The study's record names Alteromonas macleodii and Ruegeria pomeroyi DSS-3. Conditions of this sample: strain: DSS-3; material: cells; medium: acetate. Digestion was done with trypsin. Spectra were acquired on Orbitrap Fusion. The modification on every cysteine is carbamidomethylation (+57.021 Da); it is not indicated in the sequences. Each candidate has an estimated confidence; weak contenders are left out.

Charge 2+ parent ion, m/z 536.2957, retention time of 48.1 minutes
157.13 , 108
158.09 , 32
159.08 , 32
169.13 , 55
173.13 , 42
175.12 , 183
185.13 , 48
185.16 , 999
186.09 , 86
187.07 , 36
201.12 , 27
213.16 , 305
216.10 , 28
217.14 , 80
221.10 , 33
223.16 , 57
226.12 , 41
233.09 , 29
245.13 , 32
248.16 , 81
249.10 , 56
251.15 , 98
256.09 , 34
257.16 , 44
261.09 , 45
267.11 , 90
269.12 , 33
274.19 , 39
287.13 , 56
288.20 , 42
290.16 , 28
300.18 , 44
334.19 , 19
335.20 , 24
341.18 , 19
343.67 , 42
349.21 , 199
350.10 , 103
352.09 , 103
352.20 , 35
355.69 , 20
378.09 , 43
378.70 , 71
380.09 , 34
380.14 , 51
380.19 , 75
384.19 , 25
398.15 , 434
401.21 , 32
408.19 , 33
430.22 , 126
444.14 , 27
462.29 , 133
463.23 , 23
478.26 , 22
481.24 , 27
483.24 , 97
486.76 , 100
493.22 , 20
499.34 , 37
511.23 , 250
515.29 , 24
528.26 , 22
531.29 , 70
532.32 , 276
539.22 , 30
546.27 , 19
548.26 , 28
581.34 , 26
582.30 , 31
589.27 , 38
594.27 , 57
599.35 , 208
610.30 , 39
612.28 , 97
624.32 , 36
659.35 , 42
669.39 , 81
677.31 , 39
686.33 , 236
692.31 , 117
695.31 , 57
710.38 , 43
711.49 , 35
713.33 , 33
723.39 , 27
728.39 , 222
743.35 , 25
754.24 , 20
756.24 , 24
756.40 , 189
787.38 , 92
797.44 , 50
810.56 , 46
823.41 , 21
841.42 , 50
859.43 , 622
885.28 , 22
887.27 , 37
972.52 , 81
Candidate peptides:
1) VIMEHITTK 99%
Mods: none; Molecular formula: C47H82N12O14S; Theoretical neutral mass: 1070.5794 Da; Precursor mass error: -2.4 ppm; Bonds covered: 7 of 8; Protein match: Dihydroorotase (pyrC, Q5LQ43); Order not fixed by the main ion series: T8-K9
Ion assignments: 248.16 -> y2 | 349.21 -> y3 | 462.29 -> y4 | 599.35 -> y5 | 300.18 -> y5 2+ | 728.39 -> y6 | 859.43 -> y7 | 430.22 -> y7 2+ | 972.52 -> y8 | 486.76 -> y8 2+ | 213.16 -> b2 | 610.30 -> b5 | 723.39 -> b6 | 581.34 -> y5-H2O | 710.38 -> y6-H2O | 355.69 -> y6-H2O 2+ | 841.42 -> y7-H2O | 185.16 -> a2 | 334.19 -> int(HIT-H2O) | 352.20 -> int(HIT) | 380.14 -> int(MEH-H2O) | 380.19 -> int(EHI) | 398.15 -> int(MEH) | 481.24 -> int(EHIT) | 511.23 -> int(IMEH)